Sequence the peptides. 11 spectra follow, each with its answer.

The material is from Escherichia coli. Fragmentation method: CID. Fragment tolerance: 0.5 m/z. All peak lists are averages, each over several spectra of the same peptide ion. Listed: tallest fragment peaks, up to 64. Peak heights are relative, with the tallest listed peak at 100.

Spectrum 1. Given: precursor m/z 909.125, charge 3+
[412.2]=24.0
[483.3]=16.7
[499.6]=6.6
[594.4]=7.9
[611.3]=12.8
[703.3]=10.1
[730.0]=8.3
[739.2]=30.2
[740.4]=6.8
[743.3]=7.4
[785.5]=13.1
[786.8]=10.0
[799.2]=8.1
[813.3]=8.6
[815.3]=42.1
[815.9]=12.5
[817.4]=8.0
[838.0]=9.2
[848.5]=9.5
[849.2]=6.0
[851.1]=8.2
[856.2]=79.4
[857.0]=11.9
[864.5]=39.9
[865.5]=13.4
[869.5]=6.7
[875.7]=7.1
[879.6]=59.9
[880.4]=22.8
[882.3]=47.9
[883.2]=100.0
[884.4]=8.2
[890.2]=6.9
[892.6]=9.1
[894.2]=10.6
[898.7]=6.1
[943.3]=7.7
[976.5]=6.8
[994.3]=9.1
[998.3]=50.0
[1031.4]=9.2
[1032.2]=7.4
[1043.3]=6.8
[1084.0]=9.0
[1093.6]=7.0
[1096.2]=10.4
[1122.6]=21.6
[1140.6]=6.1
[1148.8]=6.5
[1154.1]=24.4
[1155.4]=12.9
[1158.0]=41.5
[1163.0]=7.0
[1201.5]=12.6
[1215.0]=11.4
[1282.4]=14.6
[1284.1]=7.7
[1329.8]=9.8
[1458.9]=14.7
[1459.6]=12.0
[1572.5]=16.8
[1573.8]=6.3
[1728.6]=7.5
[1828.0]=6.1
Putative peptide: IAQVQYLVDGLEEIGVVC[Carbamidomethyl]QQAGGHAA (fairly confident)
Modifications: carbamidomethylation on C18
Monoisotopic mass: 2724.3541 Da
Taxon: Escherichia coli
Assignments:
412.2 → y5 or b4
483.3 → y6
499.6 → y10 2+
611.3 → y7
703.3 → b6
730.0 → b13 2+
739.2 → y8
786.8 → b14 2+
815.3 → b15 2+
848.5 → y17 2+
864.5 → b16 2+
882.3 → y9-NH3
994.3 → b18 2+
998.3 → y10
1093.6 → y21 2+
1158.0 → y22 2+ or b21 2+
1215.0 → b23 2+
1329.8 → b12
1458.9 → b13

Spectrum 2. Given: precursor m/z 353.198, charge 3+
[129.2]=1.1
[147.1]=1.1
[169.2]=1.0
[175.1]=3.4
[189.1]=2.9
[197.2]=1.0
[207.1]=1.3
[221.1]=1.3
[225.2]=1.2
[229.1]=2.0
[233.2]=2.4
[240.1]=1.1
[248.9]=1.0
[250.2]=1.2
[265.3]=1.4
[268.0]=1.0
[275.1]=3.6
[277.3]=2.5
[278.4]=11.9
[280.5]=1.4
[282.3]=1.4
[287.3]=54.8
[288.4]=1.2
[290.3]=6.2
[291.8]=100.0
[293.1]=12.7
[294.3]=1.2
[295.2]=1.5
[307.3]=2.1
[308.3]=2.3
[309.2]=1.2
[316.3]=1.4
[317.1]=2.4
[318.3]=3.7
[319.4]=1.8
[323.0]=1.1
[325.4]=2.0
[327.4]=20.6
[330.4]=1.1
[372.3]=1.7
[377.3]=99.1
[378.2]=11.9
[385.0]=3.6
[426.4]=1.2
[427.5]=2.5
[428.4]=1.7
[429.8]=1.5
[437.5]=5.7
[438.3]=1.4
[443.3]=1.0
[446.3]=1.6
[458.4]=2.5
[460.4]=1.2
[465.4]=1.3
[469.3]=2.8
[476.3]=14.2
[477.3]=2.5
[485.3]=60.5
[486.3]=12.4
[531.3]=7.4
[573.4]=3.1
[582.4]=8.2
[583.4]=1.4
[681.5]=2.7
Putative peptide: KWGLPVSDR (confident)
Modifications: none
Monoisotopic mass: 1056.5716 Da
Taxon: Escherichia coli
Assignments:
175.1 → y1
278.4 → y5-H2O 2+
287.3 → a2 or y5 2+
290.3 → y2
291.8 → b5 2+
377.3 → y3
378.2 → y3 13C
385.0 → b7 2+
476.3 → y4
477.3 → y4 13C
485.3 → b4
486.3 → b4 13C
573.4 → y5
582.4 → b5
583.4 → b5 13C
681.5 → b6

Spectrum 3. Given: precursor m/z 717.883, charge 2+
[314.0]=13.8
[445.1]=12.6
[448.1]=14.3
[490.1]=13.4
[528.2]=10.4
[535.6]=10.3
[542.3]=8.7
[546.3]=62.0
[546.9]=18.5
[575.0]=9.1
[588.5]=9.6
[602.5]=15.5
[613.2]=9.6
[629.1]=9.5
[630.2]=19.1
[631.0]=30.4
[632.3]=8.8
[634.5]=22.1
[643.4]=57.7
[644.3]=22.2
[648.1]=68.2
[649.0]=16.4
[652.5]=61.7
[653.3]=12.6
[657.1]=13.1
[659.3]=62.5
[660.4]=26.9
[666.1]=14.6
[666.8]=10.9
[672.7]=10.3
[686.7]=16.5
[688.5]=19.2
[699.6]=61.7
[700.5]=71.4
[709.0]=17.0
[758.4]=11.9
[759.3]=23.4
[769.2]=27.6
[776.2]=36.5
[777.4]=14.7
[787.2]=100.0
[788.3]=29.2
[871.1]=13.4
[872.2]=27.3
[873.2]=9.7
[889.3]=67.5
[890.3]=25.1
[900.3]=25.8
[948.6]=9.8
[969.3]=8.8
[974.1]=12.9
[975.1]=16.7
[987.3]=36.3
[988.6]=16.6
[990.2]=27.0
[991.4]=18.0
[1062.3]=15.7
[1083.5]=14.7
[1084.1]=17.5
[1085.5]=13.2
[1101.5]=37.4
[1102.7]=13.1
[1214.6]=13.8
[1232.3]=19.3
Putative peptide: GYINSLGALTGGQAL (confident)
Modifications: none
Monoisotopic mass: 1433.7514 Da
Taxon: Escherichia coli
Assignments:
314.0 → y3-NH3
445.1 → y5
448.1 → b4
630.2 → b6-H2O
648.1 → b6
649.0 → b6 13C
659.3 → y7
660.4 → y7 13C
769.2 → y9-H2O
776.2 → b8
787.2 → y9
788.3 → y9 13C
872.2 → b9-NH3
873.2 → b9-NH3 13C
889.3 → b9
890.3 → b9 13C
900.3 → y10
969.3 → y11-H2O
987.3 → y11
990.2 → b10
1101.5 → y12
1102.7 → y12 13C
1214.6 → y13
1232.3 → b13

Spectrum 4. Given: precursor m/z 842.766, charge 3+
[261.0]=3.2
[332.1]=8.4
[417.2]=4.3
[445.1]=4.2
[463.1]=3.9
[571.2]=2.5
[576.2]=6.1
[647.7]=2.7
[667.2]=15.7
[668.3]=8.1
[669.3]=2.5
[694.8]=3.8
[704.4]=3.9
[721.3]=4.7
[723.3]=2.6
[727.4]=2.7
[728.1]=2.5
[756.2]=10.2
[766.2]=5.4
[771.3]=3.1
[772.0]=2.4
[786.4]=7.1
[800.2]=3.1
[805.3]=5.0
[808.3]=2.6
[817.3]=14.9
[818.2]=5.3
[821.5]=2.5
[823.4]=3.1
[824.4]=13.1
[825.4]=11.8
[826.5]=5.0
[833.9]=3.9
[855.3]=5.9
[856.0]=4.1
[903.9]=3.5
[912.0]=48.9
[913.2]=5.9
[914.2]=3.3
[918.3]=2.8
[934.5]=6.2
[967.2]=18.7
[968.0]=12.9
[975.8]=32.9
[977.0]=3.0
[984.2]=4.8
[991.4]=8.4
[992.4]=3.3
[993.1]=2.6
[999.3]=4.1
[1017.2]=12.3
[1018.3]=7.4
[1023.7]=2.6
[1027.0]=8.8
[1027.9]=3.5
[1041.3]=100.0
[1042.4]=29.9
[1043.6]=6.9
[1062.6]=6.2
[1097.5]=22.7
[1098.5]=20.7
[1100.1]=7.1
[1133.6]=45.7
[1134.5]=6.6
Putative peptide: LFAIMQLPVADINAQNAIM[Oxidation]HDGK (fairly confident)
Modifications: oxidation on M19
Monoisotopic mass: 2525.2771 Da
Taxon: Escherichia coli
Assignments:
261.0 → b2
332.1 → b3
445.1 → b4
576.2 → b5
704.4 → b6
756.2 → y21 3+
817.3 → b7
818.2 → b7 13C
855.3 → y16 2+
912.0 → y17 2+
967.2 → y18-H2O 2+ or y18-NH3 2+
975.8 → y18 2+
1027.0 → b19-H2O 2+
1041.3 → y19 2+
1133.6 → y21 2+

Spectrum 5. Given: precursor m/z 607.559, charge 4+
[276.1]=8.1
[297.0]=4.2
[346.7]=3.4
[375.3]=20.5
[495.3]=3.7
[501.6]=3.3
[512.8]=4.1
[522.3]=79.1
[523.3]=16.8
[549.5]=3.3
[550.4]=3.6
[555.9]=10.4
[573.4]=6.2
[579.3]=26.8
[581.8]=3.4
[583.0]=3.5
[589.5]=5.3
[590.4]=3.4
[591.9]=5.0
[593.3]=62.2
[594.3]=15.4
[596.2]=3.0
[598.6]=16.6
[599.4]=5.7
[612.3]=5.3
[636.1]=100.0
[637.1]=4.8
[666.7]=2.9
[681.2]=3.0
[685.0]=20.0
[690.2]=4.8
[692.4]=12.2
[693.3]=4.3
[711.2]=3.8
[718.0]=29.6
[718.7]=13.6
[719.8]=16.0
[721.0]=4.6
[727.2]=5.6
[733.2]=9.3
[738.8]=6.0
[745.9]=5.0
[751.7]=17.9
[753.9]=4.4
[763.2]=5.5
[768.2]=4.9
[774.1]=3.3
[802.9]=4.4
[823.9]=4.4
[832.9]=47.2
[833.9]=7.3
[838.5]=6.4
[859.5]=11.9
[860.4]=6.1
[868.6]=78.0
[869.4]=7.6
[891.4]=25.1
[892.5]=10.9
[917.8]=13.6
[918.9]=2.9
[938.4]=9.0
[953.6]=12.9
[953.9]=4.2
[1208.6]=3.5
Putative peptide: MVQAPIFHVNADDPEAVAFVTR (confident)
Modifications: none
Monoisotopic mass: 2426.2053 Da
Taxon: Escherichia coli
Assignments:
276.1 → y2
346.7 → y6 2+
375.3 → y3
495.3 → y9 2+
522.3 → y4
523.3 → y4 13C
593.3 → y5
594.3 → y5 13C
612.3 → a6
692.4 → y6
693.3 → y6 13C
719.8 → b13 2+
733.2 → y20 3+
823.9 → b15-H2O 2+
832.9 → b15 2+
859.5 → b16-H2O 2+
868.6 → b16 2+
892.5 → y8
917.8 → b17 2+
953.6 → b18 2+
1208.6 → b11

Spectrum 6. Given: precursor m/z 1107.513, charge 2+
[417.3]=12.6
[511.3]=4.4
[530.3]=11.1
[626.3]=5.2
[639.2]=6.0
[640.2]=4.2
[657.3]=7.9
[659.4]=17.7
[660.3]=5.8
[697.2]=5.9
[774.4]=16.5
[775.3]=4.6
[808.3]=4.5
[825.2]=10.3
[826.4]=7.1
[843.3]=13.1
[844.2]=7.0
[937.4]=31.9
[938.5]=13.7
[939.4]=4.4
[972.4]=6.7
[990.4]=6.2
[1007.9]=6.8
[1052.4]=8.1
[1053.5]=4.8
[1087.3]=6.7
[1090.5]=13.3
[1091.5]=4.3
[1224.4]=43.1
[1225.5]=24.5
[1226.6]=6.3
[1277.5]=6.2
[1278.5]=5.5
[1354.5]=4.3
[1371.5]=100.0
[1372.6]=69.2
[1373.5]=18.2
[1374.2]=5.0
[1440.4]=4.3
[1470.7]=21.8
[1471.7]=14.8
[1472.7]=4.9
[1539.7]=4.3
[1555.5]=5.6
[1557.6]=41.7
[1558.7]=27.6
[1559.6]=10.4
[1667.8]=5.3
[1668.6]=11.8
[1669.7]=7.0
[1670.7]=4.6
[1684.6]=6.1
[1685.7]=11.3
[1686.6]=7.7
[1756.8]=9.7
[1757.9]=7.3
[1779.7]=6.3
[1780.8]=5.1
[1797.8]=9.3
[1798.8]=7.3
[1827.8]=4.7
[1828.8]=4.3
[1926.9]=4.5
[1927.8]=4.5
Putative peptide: LSGEAAQSVFDGDYDEIEIR (confident)
Modifications: none
Monoisotopic mass: 2213.0124 Da
Taxon: Escherichia coli
Assignments:
417.3 → y3
511.3 → b6-H2O
530.3 → y4
639.2 → b7-H2O
657.3 → b7
659.4 → y5
660.3 → y5 13C
774.4 → y6
775.3 → y6 13C
825.2 → b9-H2O
843.3 → b9
844.2 → b9 13C
937.4 → y7
938.5 → y7 13C
972.4 → b10-H2O
990.4 → b10
1052.4 → y8
1053.5 → y8 13C
1224.4 → y10
1225.5 → y10 13C
1277.5 → b13
1278.5 → b13 13C
1354.5 → y11-NH3
1371.5 → y11
1372.6 → y11 13C
1440.4 → b14
1470.7 → y12
1471.7 → y12 13C
1539.7 → y13-H2O
1555.5 → b15
1557.6 → y13
1558.7 → y13 13C
1668.6 → y14-NH3
1669.7 → y14-NH3 13C
1684.6 → b16
1685.7 → y14
1686.6 → y14 13C
1756.8 → y15
1757.9 → y15 13C
1779.7 → b17-H2O
1797.8 → b17
1798.8 → b17 13C
1827.8 → y16
1828.8 → y16 13C
1926.9 → b18
1927.8 → b18 13C

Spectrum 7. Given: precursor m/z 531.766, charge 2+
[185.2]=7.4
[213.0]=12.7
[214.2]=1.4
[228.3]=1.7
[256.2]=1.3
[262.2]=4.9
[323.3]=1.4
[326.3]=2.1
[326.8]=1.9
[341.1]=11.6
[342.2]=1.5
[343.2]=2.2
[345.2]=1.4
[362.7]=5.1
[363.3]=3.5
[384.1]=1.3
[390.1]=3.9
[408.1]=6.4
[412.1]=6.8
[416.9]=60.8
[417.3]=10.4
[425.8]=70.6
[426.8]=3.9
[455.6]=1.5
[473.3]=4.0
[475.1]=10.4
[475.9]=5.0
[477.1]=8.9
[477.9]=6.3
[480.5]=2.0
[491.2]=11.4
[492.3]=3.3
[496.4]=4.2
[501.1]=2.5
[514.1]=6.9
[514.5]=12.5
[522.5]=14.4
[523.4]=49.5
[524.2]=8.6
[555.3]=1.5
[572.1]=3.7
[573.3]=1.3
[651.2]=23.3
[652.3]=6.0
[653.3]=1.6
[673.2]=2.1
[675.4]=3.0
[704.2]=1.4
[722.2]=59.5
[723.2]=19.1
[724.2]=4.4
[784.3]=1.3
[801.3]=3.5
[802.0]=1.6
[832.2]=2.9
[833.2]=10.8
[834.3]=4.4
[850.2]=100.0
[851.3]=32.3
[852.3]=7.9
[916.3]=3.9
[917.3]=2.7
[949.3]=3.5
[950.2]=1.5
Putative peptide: IVQAC[Carbamidomethyl]TQDK (confident)
Modifications: carbamidomethylation on C5
Monoisotopic mass: 1061.5175 Da
Taxon: Escherichia coli
Assignments:
185.2 → a2
213.0 → b2
262.2 → y2
341.1 → b3
390.1 → y3
412.1 → b4
425.8 → y7 2+
475.1 → y8 2+
491.2 → y4
492.3 → y4 13C
522.5 → precursor-H2O 2+
572.1 → b5
651.2 → y5
652.3 → y5 13C
673.2 → b6
722.2 → y6
723.2 → y6 13C
801.3 → b7
832.2 → y7-H2O
833.2 → y7-NH3
834.3 → y7-NH3 13C
850.2 → y7
851.3 → y7 13C
916.3 → b8
917.3 → b8 13C
949.3 → y8
950.2 → y8 13C

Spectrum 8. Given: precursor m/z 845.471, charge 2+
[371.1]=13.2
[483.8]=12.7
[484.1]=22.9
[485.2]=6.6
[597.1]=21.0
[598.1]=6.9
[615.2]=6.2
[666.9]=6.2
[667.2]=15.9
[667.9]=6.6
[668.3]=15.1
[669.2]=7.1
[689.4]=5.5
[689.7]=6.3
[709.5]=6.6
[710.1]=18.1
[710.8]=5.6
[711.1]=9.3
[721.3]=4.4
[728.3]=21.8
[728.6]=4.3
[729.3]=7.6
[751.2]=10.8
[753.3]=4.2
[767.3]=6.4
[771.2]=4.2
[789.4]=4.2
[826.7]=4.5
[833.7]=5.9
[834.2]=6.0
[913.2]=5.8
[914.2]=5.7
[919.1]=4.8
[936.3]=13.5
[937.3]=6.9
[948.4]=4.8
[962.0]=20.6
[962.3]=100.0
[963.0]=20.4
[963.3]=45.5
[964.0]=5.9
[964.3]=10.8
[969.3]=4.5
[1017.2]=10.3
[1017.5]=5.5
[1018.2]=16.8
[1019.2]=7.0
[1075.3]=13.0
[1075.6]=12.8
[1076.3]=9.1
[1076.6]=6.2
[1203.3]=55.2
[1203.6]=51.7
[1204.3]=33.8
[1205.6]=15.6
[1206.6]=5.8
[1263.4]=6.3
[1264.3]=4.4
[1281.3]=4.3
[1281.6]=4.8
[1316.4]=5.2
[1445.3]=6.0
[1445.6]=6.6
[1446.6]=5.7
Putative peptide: LLSLGMLPGSSFNVVR (fairly confident)
Modifications: none
Monoisotopic mass: 1688.9284 Da
Taxon: Escherichia coli
Assignments:
484.1 → b5
485.2 → b5 13C
597.1 → b6-H2O
598.1 → b6-H2O 13C
615.2 → b6
710.1 → b7-H2O
721.3 → y6
728.3 → b7
962.3 → y9
969.3 → b10
1075.3 → y10
1203.3 → b12
1263.4 → y12
1264.3 → y12 13C
1445.6 → y14-H2O

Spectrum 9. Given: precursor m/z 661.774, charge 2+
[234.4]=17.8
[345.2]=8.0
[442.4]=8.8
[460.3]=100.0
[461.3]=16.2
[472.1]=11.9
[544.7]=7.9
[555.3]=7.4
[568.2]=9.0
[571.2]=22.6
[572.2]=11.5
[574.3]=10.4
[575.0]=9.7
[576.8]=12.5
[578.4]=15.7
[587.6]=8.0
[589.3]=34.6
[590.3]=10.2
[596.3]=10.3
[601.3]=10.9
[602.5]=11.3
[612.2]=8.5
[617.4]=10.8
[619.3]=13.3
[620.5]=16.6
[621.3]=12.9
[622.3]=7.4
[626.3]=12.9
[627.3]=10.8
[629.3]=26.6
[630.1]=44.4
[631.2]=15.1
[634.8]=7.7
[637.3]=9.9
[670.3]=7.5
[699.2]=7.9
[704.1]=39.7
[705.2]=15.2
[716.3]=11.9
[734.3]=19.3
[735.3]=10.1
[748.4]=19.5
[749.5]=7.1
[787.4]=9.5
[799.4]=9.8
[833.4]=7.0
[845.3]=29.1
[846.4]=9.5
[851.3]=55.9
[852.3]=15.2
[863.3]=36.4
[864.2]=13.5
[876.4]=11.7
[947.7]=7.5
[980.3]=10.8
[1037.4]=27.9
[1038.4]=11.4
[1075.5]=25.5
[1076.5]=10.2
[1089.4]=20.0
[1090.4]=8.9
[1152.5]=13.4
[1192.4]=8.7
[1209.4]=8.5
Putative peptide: LGDGEM[Oxidation]DEPESK (confident)
Modifications: oxidation on M6
Monoisotopic mass: 1321.5344 Da
Taxon: Escherichia coli
Assignments:
345.2 → y3-H2O
460.3 → y4
461.3 → y4 13C
472.1 → b5
576.8 → y10 2+
589.3 → y5
590.3 → y5 13C
601.3 → b6-H2O
619.3 → b6
716.3 → b7-H2O
734.3 → b7
735.3 → b7 13C
833.4 → y7-H2O
845.3 → b8-H2O
846.4 → b8-H2O 13C
851.3 → y7
852.3 → y7 13C
863.3 → b8
864.2 → b8 13C
980.3 → y8
1037.4 → y9
1038.4 → y9 13C
1089.4 → b10
1090.4 → b10 13C
1152.5 → y10
1192.4 → y11-NH3
1209.4 → y11

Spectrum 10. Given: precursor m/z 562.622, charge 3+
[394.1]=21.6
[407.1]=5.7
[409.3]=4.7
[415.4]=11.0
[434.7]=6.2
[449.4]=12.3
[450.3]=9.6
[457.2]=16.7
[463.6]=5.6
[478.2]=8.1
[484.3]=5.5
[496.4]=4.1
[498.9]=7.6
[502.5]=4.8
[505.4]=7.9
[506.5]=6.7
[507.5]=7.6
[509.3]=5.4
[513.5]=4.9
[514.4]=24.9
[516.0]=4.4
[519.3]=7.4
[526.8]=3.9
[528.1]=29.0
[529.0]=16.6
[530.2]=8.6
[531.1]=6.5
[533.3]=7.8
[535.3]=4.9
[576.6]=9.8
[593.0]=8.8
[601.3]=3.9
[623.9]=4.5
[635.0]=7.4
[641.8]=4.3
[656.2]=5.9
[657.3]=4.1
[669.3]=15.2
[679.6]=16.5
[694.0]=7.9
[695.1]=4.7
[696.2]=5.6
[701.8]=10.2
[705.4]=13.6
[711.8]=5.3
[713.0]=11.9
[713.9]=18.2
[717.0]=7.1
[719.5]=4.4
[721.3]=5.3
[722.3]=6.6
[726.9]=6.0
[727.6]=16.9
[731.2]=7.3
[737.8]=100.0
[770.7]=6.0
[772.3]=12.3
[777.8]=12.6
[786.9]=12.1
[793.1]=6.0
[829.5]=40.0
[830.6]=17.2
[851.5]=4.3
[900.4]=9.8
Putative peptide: LM[Oxidation]EANPNAGIIQSSPK (fairly confident)
Modifications: oxidation on M2
Monoisotopic mass: 1684.8454 Da
Taxon: Escherichia coli
Assignments:
415.4 → y8 2+
514.4 → b10 2+
528.1 → y5-H2O
669.3 → b13-H2O 2+
713.0 → b14-H2O 2+ or y14 2+
772.3 → y7
786.9 → y15 2+
829.5 → y8
830.6 → y8 13C
900.4 → y9

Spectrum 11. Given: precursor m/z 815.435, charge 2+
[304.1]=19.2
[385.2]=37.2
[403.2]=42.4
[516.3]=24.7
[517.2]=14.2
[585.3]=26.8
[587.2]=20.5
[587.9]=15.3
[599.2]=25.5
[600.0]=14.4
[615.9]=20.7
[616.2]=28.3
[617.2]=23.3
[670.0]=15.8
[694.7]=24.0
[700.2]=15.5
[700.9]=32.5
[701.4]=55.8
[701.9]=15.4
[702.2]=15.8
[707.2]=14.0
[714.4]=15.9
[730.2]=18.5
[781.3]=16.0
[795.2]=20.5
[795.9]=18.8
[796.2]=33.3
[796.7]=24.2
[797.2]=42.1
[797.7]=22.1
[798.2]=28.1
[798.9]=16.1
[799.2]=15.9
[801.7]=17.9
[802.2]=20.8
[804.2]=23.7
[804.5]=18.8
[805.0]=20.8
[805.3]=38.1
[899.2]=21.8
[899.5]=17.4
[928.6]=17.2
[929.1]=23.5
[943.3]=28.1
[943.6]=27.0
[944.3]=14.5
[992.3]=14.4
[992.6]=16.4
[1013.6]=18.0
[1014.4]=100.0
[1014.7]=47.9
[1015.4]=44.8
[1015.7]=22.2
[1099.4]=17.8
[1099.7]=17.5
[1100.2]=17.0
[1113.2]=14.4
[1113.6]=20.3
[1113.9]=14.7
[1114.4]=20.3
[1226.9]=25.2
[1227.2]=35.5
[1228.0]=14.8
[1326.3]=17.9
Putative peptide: MAVTNVAELNALVER (confident)
Modifications: none
Monoisotopic mass: 1628.8556 Da
Taxon: Escherichia coli
Assignments:
304.1 → y2
385.2 → b4-H2O or y3-H2O
403.2 → y3 or b4
516.3 → y4
587.2 → y5
599.2 → b6-NH3
616.2 → b6
701.4 → y6
714.4 → y13 2+
943.3 → y8
1014.4 → y9
1113.6 → y10